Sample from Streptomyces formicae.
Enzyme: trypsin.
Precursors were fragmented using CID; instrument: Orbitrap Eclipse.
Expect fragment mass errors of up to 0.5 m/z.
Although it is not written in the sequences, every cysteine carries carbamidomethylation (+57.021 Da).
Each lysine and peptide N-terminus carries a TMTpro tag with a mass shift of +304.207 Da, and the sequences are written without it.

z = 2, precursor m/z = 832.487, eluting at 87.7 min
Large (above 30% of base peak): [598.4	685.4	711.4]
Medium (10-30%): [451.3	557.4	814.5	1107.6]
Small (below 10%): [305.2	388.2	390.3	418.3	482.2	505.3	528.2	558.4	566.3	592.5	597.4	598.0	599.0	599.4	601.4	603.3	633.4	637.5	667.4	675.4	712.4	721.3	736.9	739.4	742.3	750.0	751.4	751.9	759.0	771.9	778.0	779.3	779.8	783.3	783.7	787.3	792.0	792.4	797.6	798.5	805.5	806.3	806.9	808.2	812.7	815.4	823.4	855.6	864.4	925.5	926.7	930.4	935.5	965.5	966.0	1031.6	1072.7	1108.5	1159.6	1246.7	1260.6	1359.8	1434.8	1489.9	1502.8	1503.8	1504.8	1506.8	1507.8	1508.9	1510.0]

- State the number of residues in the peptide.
  13 residues in total.

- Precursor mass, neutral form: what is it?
  Mass (neutral) 1662.959 Da, computed as (m/z − 1.00728) × 2.

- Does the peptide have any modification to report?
  No, none to report.

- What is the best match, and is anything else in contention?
  ISSFPVGDGIVLR
Assignment confidence: high

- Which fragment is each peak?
    711.4 a4
  557.4 y5
  1107.6 b8
  1246.7 y12
  925.5 y9
  739.4 b4
  418.3 b1
  823.4 precursor-18^2
  1159.6 y11
  935.5 b6
  926.7 y9 M+1
  1108.5 b8 M+1
  558.4 y5 M+1

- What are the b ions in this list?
  b1, b4, b6 and b8.